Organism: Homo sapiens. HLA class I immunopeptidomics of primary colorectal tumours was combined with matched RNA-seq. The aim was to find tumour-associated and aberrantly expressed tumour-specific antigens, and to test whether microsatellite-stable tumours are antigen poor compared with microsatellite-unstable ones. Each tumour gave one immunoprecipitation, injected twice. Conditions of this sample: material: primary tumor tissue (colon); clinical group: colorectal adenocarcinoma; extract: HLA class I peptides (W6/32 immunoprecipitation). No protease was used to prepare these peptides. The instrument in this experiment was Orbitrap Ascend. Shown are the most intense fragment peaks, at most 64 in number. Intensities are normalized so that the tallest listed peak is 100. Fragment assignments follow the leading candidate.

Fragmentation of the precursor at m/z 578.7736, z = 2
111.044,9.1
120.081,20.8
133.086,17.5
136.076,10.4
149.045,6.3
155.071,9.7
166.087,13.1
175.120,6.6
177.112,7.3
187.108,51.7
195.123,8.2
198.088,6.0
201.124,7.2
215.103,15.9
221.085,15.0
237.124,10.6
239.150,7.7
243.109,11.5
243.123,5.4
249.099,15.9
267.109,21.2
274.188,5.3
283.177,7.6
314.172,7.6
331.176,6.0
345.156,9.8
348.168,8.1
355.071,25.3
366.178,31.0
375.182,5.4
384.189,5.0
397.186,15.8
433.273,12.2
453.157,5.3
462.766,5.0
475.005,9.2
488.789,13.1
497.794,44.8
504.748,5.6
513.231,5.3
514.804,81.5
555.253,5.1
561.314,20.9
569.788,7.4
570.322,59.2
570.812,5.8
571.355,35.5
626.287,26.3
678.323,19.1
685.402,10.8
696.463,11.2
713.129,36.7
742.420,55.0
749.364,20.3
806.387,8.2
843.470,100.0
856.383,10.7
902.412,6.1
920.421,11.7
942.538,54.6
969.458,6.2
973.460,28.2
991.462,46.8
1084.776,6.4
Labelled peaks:
m/z 991.462: b10
m/z 366.178: b3
m/z 973.460: b10-18
m/z 267.109: b2
m/z 120.081: imm F
m/z 749.364: b7
m/z 678.323: b6
m/z 249.099: b2-18
m/z 166.087: y1
m/z 920.421: b9
m/z 243.109: internal AGN
m/z 237.124: y2
m/z 806.387: b8
m/z 348.168: b3-18
m/z 902.412: b9-18
m/z 375.182: b7(2+)
m/z 555.253: internal PSQAGN
m/z 384.189: internal PSQA
First choice: EHVPSQAGNAF (prob. 99%)
Theoretical neutral mass: 1155.5309 Da | Intensity explained: 24% | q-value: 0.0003 | Species: Homo sapiens | Observed mass: 1155.533 Da | Order not fixed by the main ion series: E1-H2, P4-Q6